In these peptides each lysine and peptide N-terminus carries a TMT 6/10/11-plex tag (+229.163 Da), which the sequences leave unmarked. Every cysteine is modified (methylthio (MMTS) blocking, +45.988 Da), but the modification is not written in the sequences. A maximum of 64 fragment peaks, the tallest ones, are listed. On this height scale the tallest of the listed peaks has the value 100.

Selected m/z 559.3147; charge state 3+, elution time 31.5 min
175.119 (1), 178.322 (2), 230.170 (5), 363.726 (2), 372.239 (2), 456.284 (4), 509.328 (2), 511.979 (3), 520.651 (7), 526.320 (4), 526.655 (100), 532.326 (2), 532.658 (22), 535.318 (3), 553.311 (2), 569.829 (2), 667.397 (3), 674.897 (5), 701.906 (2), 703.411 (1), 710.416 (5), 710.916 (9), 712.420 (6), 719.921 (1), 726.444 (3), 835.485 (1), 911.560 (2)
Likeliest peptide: PLS(ph)GTPAPNKR (fair, 80%); PLSGT(ph)PAPNKR (speculative, 15%)
Source protein: Myozenin-1 (Myoz1, Q9JK37)
Ions assigned for the first candidate: y1 (175.119), whole tag (230.170), y4-NH3(2+) (363.726), y4(2+) (372.239), y6(2+) (456.284), b3-H3PO4 (509.328), precursor-H3PO4(3+) (526.655), y8(2+) (535.318), precursor-H2O(3+) (553.311), y9-H3PO4(2+) (569.829), b5-H3PO4 (667.397), y4-NH3 (726.444), b7-H3PO4 (835.485), y6 (911.560)

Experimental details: Sample from Mus musculus. Experimental condition: strain: C57BL/6J; material: quadriceps muscle; extract: TiO2 phosphopeptide enrichment (acetyl-lysine flow-through); sex: female; mixed groups: young, aged, aged + Corylin, pooled reference. The proteins had been digested by trypsin. Data acquired on Orbitrap Fusion Lumos.